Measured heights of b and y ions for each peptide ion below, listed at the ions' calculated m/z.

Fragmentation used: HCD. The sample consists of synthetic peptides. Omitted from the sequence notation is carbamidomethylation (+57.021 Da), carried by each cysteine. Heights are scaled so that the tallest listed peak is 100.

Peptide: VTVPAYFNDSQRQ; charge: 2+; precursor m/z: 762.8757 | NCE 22
- 201.123 : 6 = b2
- 300.192 : 1 = b3
- 613.283 : 100 = y10++
- 662.818 : 19 = y11++
- 1128.507 : 2 = y9
- 1225.560 : 27 = y10
- 1324.628 : 1 = y11

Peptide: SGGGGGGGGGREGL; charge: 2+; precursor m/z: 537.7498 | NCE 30
- 132.102 : 4 = y1
- 145.061 : 26 = b2
- 189.123 : 9 = y2
- 202.082 : 30 = b3
- 259.104 : 28 = b4
- 316.125 : 22 = b5
- 323.169 : 8 = y7++
- 351.680 : 17 = y8++
- 373.147 : 10 = b6
- 380.191 : 16 = y9++
- 408.702 : 14 = y10++
- 430.168 : 6 = b7
- 437.212 : 19 = y11++
- 443.692 : 8 = b12++
- 465.723 : 34 = y12++
- 472.202 : 7 = b13++
- 494.234 : 25 = y13++
- 531.289 : 27 = y5
- 588.310 : 42 = y6
- 645.331 : 78 = y7
- 702.353 : 100 = y8
- 757.334 : 8 = b11
- 759.374 : 86 = y9
- 816.396 : 79 = y10
- 873.417 : 36 = y11
- 886.376 : 5 = b12
- 930.439 : 22 = y12

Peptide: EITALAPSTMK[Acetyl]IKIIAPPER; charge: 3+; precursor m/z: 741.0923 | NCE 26
- 175.119 : 1 = y1
- 243.134 : 5 = b2
- 344.182 : 3 = b3
- 415.219 : 7 = b4
- 498.267 : 8 = y4
- 528.303 : 4 = b5
- 569.304 : 5 = y5
- 599.340 : 3 = b6
- 669.402 : 1 = y11++
- 682.388 : 3 = y6
- 719.926 : 2 = y12++
- 763.442 : 3 = y13++
- 795.472 : 3 = y7
- 811.969 : 100 = y14++
- 847.487 : 57 = y15++
- 904.029 : 24 = y16++
- 923.567 : 4 = y8
- 939.548 : 11 = y17++
- 990.072 : 23 = y18++
- 1036.651 : 2 = y9
- 1206.757 : 1 = y10

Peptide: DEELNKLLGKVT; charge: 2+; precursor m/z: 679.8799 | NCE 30
- 120.066 : 6 = y1
- 219.134 : 27 = y2
- 245.077 : 73 = b2
- 347.229 : 9 = y3
- 374.119 : 79 = b3
- 404.250 : 28 = y4
- 436.782 : 2 = y8++
- 487.203 : 16 = b4
- 493.324 : 6 = y9++
- 517.334 : 13 = y5
- 557.845 : 14 = y10++
- 570.817 : 9 = b10++
- 601.246 : 9 = b5
- 620.351 : 100 = b11++
- 622.366 : 9 = y11++
- 630.419 : 9 = y6
- 729.341 : 6 = b6
- 758.513 : 9 = y7
- 842.425 : 24 = b7
- 872.556 : 16 = y8
- 955.509 : 34 = b8
- 985.640 : 8 = y9
- 1012.531 : 14 = b9
- 1114.683 : 5 = y10
- 1140.626 : 15 = b10

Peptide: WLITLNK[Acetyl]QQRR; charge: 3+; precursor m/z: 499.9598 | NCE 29
- 175.119 : 2 = y1
- 300.171 : 6 = b2
- 436.246 : 2 = y6++
- 492.789 : 4 = y7++
- 543.312 : 33 = y8++
- 599.854 : 100 = y9++
- 656.396 : 54 = y10++

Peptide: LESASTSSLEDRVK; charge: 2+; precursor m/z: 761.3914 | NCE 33
- 147.113 : 28 = y1
- 243.134 : 94 = b2
- 330.166 : 39 = b3
- 401.203 : 11 = b4
- 402.282 : 33 = y3
- 517.309 : 28 = y4
- 517.777 : 11 = y9++
- 561.293 : 22 = y10++
- 596.812 : 22 = y11++
- 640.328 : 94 = y12++
- 646.352 : 33 = y5
- 704.849 : 33 = y13++
- 759.436 : 17 = y6
- 846.468 : 44 = y7
- 876.431 : 11 = b9
- 933.500 : 67 = y8
- 1034.548 : 61 = y9
- 1121.580 : 100 = y10
- 1192.617 : 28 = y11
- 1279.649 : 72 = y12
- 1408.691 : 6 = y13

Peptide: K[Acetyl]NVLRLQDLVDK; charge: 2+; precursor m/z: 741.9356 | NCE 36
- 147.113 : 24 = y1
- 262.140 : 46 = y2
- 285.156 : 15 = b2
- 361.208 : 11 = y3
- 384.224 : 12 = b3
- 447.780 : 3 = b7++
- 474.292 : 7 = y4
- 497.308 : 2 = b4
- 505.293 : 33 = b8++
- 561.835 : 2 = b9++
- 589.319 : 2 = y5
- 653.409 : 6 = b5
- 766.493 : 3 = b6
- 894.552 : 7 = b7
- 1009.579 : 100 = b8
- 1122.663 : 32 = b9
- 1198.715 : 2 = y10
- 1221.731 : 16 = b10
- 1312.758 : 2 = y11
- 1336.758 : 19 = b11

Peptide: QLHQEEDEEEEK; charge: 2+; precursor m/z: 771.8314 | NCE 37
- 147.113 : 100 = y1
- 276.155 : 85 = y2
- 379.209 : 94 = b3
- 405.198 : 37 = y3
- 534.241 : 41 = y4
- 636.310 : 11 = b5
- 651.260 : 75 = y10++
- 663.283 : 41 = y5
- 778.310 : 32 = y6
- 880.380 : 11 = b7
- 907.353 : 27 = y7
- 1036.395 : 90 = y8
- 1164.454 : 45 = y9
- 1301.513 : 45 = y10

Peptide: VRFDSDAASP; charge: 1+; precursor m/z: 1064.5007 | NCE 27
- 256.177 : 4 = b2
- 403.245 : 5 = b3
- 518.272 : 57 = b4
- 720.331 : 100 = b6
- 791.368 : 10 = b7
- 862.405 : 12 = b8
- 949.437 : 31 = b9

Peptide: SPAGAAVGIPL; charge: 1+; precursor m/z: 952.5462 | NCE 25
- 229.155 : 4 = y2
- 384.188 : 4 = b5
- 455.225 : 12 = b6
- 554.293 : 21 = b7
- 611.315 : 31 = b8
- 724.399 : 100 = b9
- 821.452 : 2 = b10